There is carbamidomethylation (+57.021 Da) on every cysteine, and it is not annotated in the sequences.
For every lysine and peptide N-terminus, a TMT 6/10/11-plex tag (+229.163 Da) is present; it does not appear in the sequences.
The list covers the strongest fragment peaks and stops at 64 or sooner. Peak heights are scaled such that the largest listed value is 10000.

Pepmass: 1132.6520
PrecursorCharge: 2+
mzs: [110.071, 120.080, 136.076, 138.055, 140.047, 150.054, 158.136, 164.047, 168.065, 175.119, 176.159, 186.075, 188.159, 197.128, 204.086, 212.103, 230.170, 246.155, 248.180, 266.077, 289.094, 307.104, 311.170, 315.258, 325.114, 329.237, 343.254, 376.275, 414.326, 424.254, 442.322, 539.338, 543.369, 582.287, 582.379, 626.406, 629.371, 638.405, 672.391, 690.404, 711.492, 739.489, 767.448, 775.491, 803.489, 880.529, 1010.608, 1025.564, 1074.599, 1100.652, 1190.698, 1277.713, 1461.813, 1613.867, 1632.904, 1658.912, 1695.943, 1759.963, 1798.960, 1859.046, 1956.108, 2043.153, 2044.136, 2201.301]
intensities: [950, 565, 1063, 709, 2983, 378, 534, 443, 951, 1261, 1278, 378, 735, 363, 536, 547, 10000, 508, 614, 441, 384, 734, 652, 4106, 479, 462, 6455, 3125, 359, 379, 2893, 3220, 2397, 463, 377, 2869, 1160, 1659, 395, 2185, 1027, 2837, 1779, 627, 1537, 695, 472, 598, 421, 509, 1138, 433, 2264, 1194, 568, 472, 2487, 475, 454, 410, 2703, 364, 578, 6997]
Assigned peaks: 136.076 (imm. Y), 230.170 (cleaved tag), 311.170 (int(PNV)), 315.258 (a1), 343.254 (b1), 376.275 (y1), 414.326 (a2), 424.254 (int(PNVI)), 442.322 (b2), 539.338 (y2), 543.369 (b3), 582.287 (int(PSSPNV)), 626.406 (b4-CH4SO), 638.405 (y3), 672.391 (b4-H2O), 690.404 (b4), 739.489 (b5-CH4SO), 767.448 (y4), 775.491 (a5), 803.489 (b5), 880.529 (y5), 1010.608 (b8-CH4SO), 1074.599 (b8), 1100.652 (precursor-CH4SO++), 1190.698 (y8), 1461.813 (y11)
Interpretation: IVTM[+15.9949]LPSSPNVIEVYK (almost certain)
Mods: oxidation on M4
Error: -0.4 ppm
Backbone bonds with an ion: 11 of 15
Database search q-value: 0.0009
Source protein: 3-hydroxyisobutyrate dehydrogenase (NEMVEDRAFT_v1g178116, A7RHX8)

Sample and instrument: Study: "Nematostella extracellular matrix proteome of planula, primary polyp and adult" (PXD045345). The sample was obtained from Nematostella vectensis. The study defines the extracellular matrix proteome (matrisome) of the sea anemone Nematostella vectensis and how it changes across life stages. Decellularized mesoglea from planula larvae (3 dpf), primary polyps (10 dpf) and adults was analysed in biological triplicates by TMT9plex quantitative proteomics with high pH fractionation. Sample conditions: material: decellularized mesoglea (extracellular matrix). Digestion: trypsin. The instrument in this experiment was Q Exactive.